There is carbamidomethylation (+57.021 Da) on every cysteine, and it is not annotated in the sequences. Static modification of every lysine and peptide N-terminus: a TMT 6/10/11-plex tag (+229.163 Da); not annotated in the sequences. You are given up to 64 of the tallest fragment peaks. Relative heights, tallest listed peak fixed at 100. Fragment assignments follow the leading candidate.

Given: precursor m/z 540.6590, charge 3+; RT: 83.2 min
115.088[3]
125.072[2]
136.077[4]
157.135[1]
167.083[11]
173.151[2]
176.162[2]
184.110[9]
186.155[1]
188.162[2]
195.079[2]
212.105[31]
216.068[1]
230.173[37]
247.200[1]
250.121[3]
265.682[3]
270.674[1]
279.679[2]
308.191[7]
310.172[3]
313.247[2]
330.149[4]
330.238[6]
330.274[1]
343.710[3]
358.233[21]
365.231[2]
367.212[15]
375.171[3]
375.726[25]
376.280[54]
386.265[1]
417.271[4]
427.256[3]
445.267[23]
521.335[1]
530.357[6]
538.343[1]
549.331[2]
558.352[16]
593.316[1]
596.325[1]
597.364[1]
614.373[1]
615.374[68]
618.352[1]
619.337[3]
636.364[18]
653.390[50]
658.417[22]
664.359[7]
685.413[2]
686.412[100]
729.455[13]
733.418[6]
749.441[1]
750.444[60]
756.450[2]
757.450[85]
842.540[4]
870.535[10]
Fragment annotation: 376.280 -> y1, 653.390 -> y3, 750.444 -> y4, 375.726 -> y4(2+), 358.233 -> b1, 445.267 -> b2, 558.352 -> b3, 615.374 -> b4, 686.412 -> b5, 757.450 -> b6, 870.535 -> b7, 521.335 -> y2-18, 636.364 -> y3-17, 733.418 -> y4-17, 367.212 -> y4-17(2+), 427.256 -> b2-18, 597.364 -> b4-18, 330.238 -> a1, 417.271 -> a2, 530.357 -> a3, 658.417 -> a5, 729.455 -> a6, 842.540 -> a7, 184.110 -> internal PN-28, 212.105 -> internal PN, 375.171 -> internal PNY, 136.077 -> imm(Y), 230.173 -> tag ion
Peptide call: QSLGAALPNYK
Estimated confidence: 99%
Close rivals: none
Formula: C68[13C]8H124N16[15N]2O20
Calculated mass: 1618.9448 Da
Error: +6.4 ppm
Explained intensity: 89%
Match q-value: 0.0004
Organism: Desulfitobacterium hafniense
Observed mass: 1618.955 Da

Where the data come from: The material is from Desulfitobacterium hafniense DCB-2. The sample: strain: DCB-2; material: cells; extract: OFF-Gel peptide fraction; fraction: 12. For digestion, trypsin was used. MS instrument: Orbitrap Fusion Lumos | fragmentation: HCD.